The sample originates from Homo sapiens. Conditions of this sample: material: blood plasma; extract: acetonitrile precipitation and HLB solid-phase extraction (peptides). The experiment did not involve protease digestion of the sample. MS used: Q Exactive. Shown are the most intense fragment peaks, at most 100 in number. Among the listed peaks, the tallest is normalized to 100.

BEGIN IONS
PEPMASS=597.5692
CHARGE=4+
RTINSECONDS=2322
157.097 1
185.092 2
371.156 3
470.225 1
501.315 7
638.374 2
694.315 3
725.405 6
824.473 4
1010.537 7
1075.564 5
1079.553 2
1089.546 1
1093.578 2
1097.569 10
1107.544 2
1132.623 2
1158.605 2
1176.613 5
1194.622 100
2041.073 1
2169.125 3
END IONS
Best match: [Gln->pyro-Glu]-QPLLAHGDKSLQGPQPPRHQLS
ID confidence: 0.45
Runners-up: APQATSGLMEPPGPSTPIVQRPR (prob. 0.10); anything else (prob. 0.45)
Different peptides fit this precursor.
Fragment ions for the first candidate: 2041.073 b19 | 2169.125 b20 | 1132.623 b21-H2O 2+